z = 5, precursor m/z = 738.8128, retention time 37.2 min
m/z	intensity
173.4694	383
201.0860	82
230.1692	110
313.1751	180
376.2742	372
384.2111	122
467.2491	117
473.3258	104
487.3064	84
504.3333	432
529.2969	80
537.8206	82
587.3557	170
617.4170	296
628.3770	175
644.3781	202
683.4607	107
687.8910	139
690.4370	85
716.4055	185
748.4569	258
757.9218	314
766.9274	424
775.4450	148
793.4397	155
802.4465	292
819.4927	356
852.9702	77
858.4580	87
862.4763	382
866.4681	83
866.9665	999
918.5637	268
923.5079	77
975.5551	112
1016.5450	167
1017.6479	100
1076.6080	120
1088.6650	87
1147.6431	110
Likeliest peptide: (+229.16)-K(+229.16)INEMVNSGTAEIADVEITQAVVAMLQK(+229.16), 0.99
Chemical formula: C152[13C]12H280N37[15N]3O50S2; Calculated mass: 3689.0352 Da; Intensity explained: 69%; Bond coverage: 17 of 27; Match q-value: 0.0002; From protein: Uncharacterized protein (CTHT_0000880, G0RYX1); Residues: 643-670; Stretches of unproven order: K1-M5, A14-D15, V16-Q20, A21-V22
Fragment ions:
- y1, 376.2742
- y2, 504.3333
- y3, 617.4170
- y4, 748.4569
- y5, 819.4927
- y6, 918.5637
- y8, 1088.6650
- b5^2, 537.8206
- b6^2, 587.3557
- b7^2, 644.3781
- b8^2, 687.8910
- b9^2, 716.4055
- b10^2, 766.9274
- b11^2, 802.4465
- b12^2, 866.9665
- b13^2, 923.5079
- b15^2, 1016.5450
- y2-NH3, 487.3064
- b10-H2O^2, 757.9218
- b11-H2O^2, 793.4397
- b12-NH3^2, 858.4580
- AE internal, 201.0860
- whole tag, 230.1692

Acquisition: organism=Thermochaetoides thermophila. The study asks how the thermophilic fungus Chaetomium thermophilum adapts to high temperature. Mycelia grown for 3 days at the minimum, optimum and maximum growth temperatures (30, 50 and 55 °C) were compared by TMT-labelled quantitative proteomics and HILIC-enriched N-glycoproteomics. Recorded for this sample: strain: CGMCC 3.17990; material: mycelium; medium: CCM medium; time: 3 days growth; temperature: 30, 50 and 55 °C mixed in one TMT set; fraction: 15. Digestion of the proteins employed trypsin. Instrument: Q Exactive Plus (fragmentation by HCD).